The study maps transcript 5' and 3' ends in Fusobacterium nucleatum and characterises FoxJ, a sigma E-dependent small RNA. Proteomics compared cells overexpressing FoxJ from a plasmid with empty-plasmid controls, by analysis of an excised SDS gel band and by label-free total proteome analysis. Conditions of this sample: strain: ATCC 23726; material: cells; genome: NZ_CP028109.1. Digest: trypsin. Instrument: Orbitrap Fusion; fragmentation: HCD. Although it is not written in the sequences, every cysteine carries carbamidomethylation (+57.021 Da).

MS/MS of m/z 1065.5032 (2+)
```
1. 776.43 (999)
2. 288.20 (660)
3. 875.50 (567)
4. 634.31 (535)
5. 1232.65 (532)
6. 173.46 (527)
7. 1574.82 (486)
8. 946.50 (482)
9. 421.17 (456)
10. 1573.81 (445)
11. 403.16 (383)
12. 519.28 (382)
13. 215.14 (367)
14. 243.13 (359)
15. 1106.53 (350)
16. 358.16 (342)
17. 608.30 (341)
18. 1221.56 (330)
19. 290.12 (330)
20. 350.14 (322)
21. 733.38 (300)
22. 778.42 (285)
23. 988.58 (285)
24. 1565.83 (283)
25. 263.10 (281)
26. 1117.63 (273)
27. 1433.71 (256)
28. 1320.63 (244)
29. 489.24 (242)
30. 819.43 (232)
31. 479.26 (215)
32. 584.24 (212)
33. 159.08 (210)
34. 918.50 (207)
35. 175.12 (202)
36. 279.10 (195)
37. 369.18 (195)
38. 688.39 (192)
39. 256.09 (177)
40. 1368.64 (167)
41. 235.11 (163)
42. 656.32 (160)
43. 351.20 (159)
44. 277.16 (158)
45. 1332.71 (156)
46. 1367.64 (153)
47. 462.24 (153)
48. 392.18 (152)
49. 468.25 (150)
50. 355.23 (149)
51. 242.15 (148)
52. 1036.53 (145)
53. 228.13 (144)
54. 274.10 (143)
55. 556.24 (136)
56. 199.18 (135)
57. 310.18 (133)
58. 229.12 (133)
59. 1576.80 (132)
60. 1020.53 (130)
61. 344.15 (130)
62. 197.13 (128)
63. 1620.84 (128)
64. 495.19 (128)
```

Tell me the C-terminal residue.
Lysine [K].

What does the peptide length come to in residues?
Length: 19 residues.

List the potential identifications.
1. ASFDYILVDCPAGIEQGFK, strong
2. ASDFYILVDCPAGIEQGFK, very weak
These differ by one swap of neighbours.

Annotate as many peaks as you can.
159.08 = b2+, 242.15 = int AGI, 277.16 = y2-NH3+, 350.14 = int SFD, 351.20 = y3+, 392.18 = int DYI, 403.16 = b4-H2O+, 421.17 = b4+, 462.24 = y4-NH3+, 468.25 = int PAGIE, 479.26 = y4+, 556.24 = a5+, 584.24 = b5+, 608.30 = y5+, 778.42 = y7+, 946.50 = y9+, 1106.53 = y10+, 1221.56 = y11+, 1320.63 = y12+, 1433.71 = y13+

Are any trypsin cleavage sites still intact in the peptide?
Zero.

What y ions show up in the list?
y3, y4, y5, y7, y9, y10, y11, y12 and y13.

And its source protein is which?
Septum site-determining protein MinD (minD, D5RC51), residues 112 to 130.